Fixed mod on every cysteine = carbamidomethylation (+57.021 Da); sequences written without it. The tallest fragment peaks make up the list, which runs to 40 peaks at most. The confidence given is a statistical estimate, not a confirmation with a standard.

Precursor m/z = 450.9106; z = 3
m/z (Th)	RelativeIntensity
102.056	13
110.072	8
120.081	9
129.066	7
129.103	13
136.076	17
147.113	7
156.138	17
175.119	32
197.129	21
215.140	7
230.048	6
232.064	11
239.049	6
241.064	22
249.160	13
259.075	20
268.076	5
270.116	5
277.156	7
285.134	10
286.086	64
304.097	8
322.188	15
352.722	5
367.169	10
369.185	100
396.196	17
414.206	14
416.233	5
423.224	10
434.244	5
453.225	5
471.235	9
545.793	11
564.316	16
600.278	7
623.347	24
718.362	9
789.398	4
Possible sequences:
1. EIEDKISIFEK (highly likely)
Formula: C61H99N13O21 | Bonds covered: 3 of 10 | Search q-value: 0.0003 | Protein: Nucleolar pre-ribosomal-associated protein 2 (URB2, P47108) | Position in protein: 706-716 | Taxon: Saccharomyces cerevisiae
What each peak is:
- y1, 147.113
- y3, 423.224
- y5, 623.347
- y1-H2O, 129.103
- y9-H2O++, 545.793
- a1, 102.056
- a2, 215.140
- imm. F, 120.081

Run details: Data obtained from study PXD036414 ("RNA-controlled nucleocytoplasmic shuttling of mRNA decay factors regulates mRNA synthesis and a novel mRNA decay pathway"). The sample was taken from Saccharomyces cerevisiae. Recorded for this sample: treatment: anti-FLAG pull-down (bait Xrn1-FLAG); extract: SDS-PAGE in-gel tryptic digest. Proteins were proteolysed with trypsin. Fragmentation: HCD; instrument: Q Exactive.